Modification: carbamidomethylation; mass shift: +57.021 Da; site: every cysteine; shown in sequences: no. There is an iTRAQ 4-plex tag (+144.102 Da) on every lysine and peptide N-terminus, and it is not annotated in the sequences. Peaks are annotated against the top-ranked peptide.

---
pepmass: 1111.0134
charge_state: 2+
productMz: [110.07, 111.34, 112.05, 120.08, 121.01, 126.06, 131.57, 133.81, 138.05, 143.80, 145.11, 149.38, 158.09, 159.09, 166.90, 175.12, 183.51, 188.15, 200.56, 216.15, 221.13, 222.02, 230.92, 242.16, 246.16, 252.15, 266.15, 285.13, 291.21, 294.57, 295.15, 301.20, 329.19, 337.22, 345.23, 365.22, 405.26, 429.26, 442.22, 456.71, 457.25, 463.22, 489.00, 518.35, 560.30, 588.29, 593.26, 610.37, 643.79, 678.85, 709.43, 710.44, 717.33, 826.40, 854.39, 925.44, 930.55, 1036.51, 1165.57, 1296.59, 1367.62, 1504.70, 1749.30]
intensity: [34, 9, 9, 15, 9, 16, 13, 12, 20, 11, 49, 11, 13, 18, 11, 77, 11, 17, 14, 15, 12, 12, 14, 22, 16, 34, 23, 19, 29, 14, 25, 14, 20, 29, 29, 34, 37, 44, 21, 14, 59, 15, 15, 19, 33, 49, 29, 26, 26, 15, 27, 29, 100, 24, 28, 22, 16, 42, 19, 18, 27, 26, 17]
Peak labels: 110.07 H immonium, 120.08 F immonium, 145.11 intact tag, 158.09 y1-NH3, 175.12 y1, 242.16 b1, 285.13 internal FH, 295.15 y2-NH3, 301.20 a2, 329.19 b2, 429.26 a3, 442.22 y3-NH3, 457.25 b3, 560.30 y4, 588.29 b4, 593.26 b9^2, 643.79 b10^2, 717.33 b5, 826.40 a6, 854.39 b6, 925.44 b7, 1036.51 y8, 1165.57 y9, 1296.59 y10, 1367.62 y11, 1504.70 y12
Shortlist:
1) PSQMEHAMETMMLTFHR (prob. 99%)
Mods: only the fixed ones; Elemental formula: C91[13C]3H149N26[15N]O27S4; Theoretical neutral mass: 2220.0070 Da; Mass error: +2.4 ppm; Intensity explained: 56%; Bonds covered: 12 of 16; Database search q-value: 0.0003; Taxon: Mus musculus; Measured neutral mass: 2220.012 Da; Residues whose order the peaks leave open: M11-L13, T14-H16

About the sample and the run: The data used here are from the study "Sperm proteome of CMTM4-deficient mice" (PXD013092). The sample was obtained from Mus musculus. Sample conditions: material: sperm; itraq mix: Cmtm4 knockout and wild type. Proteolytic enzyme: trypsin. Instrument = Q Exactive.